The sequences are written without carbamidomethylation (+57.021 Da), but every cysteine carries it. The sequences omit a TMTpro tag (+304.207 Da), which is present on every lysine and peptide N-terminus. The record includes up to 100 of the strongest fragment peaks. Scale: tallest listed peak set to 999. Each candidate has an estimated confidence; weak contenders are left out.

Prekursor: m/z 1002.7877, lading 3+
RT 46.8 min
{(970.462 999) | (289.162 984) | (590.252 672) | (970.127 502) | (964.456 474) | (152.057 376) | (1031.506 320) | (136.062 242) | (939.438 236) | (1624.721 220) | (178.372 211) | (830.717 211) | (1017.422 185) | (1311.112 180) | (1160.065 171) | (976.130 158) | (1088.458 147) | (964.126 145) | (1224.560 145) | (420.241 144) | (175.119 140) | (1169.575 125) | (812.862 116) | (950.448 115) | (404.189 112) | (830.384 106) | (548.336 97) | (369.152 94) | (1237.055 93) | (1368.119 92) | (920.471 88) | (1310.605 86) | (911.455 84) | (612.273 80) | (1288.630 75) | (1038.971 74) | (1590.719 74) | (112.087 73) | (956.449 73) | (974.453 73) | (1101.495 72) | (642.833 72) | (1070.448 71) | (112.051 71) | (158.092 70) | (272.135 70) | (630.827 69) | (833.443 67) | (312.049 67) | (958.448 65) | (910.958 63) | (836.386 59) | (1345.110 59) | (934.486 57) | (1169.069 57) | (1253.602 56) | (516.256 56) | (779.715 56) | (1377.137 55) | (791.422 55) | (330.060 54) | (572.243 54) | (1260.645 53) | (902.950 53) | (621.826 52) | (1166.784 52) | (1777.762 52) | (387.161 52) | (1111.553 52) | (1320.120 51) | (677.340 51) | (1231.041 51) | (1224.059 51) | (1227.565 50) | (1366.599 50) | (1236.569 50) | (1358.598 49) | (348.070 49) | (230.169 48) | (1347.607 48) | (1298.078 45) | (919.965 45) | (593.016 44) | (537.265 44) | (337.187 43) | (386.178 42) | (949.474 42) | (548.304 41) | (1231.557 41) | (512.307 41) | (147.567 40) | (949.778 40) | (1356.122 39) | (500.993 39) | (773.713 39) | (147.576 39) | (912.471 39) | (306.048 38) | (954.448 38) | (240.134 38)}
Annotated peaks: 175.119 [y1]; 289.162 [y3]; 404.189 [y4]; 590.252 [y6]; 1017.422 [y11]; 1088.458 [y12]; 1624.721 [y18]; 812.862 [y18++]; 939.438 [y20++]; 420.241 [b1]; 548.304 [b3]; 677.340 [b4]; 833.443 [b5]; 158.092 [y1-NH3]; 272.135 [y3-NH3]; 386.178 [y4-H2O]; 387.161 [y4-NH3]; 572.243 [y6-H2O]; 1070.448 [y12-H2O]; 1031.506 [b7-H3PO4]; 516.256 [b7-H3PO4++]; 642.833 [b9-H3PO4++]; 910.958 [b15-H3PO4++]; 1160.065 [b21-H3PO4++]; 1310.605 [b24-H3PO4++]; 970.127 [parent-H3PO4+++]; 240.134 [int(PAA)]; 337.187 [int(PPAA)]; 537.265 [int(PPAAAE)]; 112.087 [imm R-NH3]; 911.455 [b15-H3PO4++ isotope]; 970.462 [parent-H3PO4+++ isotope]; 1311.112 [b24-H3PO4++ isotope]
Best hit: DGAERES(+79.97)PRPPAAAEAPAGSDGEDGGR, probability 90%
Error: -0.8 ppm
Matched intensity: 53%
Bond coverage: 12 of 26
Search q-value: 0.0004
From protein: La-related protein 1 (Larp1, Q6ZQ58)
Species: Mus musculus
Precursor neutral mass: 3005.341 Da

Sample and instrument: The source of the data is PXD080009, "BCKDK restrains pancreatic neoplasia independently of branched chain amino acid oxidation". The origin of the sample is Mus musculus. Conditions of this sample: material: pancreas tissue; extract: phosphopeptide enrichment (Fe-NTA). The protein sample was treated with trypsin for digestion. These are HCD spectra acquired on Orbitrap Fusion Lumos.